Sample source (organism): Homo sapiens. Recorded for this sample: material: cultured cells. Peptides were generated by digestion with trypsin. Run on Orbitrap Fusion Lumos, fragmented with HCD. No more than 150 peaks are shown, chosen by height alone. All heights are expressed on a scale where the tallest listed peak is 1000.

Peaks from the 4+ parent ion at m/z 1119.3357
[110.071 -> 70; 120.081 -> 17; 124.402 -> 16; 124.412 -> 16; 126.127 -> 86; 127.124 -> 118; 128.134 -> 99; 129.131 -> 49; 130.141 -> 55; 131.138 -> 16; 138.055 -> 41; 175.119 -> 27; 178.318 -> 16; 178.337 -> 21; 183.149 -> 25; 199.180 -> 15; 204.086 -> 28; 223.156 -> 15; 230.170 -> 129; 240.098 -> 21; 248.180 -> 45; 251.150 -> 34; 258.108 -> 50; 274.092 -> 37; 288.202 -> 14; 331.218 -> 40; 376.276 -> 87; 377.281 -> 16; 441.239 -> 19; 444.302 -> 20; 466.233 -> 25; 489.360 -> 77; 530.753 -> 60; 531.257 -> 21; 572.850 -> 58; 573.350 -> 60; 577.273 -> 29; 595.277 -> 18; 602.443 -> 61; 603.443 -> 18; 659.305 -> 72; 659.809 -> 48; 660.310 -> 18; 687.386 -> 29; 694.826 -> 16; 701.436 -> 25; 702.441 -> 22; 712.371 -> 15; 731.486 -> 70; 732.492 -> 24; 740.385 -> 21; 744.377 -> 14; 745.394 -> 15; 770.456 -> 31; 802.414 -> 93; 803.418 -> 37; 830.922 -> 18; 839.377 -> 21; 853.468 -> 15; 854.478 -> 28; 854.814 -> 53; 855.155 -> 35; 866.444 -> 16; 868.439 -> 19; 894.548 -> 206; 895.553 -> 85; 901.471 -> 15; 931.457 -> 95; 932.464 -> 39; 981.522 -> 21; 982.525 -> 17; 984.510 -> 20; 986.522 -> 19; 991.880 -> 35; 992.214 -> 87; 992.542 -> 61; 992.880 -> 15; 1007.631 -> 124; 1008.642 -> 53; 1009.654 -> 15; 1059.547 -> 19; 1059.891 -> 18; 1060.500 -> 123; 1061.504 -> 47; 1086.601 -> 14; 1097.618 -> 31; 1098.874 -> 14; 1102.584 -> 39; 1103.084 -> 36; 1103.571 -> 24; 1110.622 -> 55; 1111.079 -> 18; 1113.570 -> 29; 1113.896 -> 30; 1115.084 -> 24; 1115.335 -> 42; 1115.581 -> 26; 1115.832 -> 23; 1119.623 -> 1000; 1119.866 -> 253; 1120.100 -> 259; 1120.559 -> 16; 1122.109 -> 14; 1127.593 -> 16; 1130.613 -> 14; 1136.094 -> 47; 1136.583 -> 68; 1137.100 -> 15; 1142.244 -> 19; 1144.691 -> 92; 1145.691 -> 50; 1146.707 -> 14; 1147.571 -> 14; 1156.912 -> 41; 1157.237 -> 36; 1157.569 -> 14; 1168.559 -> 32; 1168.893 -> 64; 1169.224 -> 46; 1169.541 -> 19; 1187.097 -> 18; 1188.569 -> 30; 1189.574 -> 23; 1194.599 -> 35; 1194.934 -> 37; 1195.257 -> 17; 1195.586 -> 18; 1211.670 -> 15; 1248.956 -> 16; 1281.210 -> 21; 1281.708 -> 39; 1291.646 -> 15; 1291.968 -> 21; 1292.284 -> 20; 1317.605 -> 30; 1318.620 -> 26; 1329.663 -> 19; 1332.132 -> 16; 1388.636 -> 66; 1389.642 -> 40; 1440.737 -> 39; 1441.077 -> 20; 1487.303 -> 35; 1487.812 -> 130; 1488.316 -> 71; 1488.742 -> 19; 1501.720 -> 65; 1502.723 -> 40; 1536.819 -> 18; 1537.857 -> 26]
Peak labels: 110.071 H immonium, 126.127 reporter ion, 127.124 reporter ion, 128.134 reporter ion, 129.131 reporter ion, 130.141 reporter ion, 131.138 reporter ion, 223.156 internal HL-CO, 230.170 intact tag, 240.098 internal EQ-H2O, 251.150 internal HL, 258.108 internal EQ, 331.218 b1, 376.276 y1, 377.281 y1+i, 444.302 b2, 489.360 y2, 572.850 y7^2, 573.350 b3, 602.443 y3, 603.443 y3+i, 687.386 b4, 731.486 y4, 732.492 y4+i, 770.456 internal PSLDK(+229.16), 802.414 b5, 803.418 b5+i, 854.478 y18^3, 854.814 y18^3+i, 855.155 y18^3+2i, 894.548 y5, 895.553 y5+i, 931.457 b6, 932.464 b6+i, 991.880 y22^3, 992.214 y22^3+i, 992.542 y22^3+2i, 992.880 y22^3+3i, 1007.631 y6, 1008.642 y6+i, 1009.654 y6+2i, 1060.500 b7, 1061.504 b7+i, 1102.584 y17^2, 1103.084 y17^2+i, 1115.084 prec-NH3^4, 1115.335 prec-NH3^4+i, 1115.581 prec-NH3^4+2i, 1115.832 prec-NH3^4+3i, 1136.094 b16^2, 1144.691 y7, 1145.691 y7+i, 1188.569 b8, 1189.574 b8+i, 1281.210 y18^2, 1281.708 y18^2+i, 1291.646 b30^3, 1317.605 b9, 1388.636 b10, 1389.642 b10+i, 1487.303 y22^2, 1501.720 b11, 1502.723 b11+i
First choice: (+229.16)-TLENDEEQEALPSLDK(+229.16)PGWYSQGNAVHLYELLK(+229.16)
Conf.: firm
Mods: a TMT 6/10/11-plex tag on the N-terminus, a TMT 6/10/11-plex tag on K16 and a TMT 6/10/11-plex tag on K33
Elemental formula: C193[13C]12H316N45[15N]3O63
Calculated mass: 4473.3312 Da
Precursor error: -3.9 ppm
Explained intensity: 47%
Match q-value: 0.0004
Observed mass: 4473.314 Da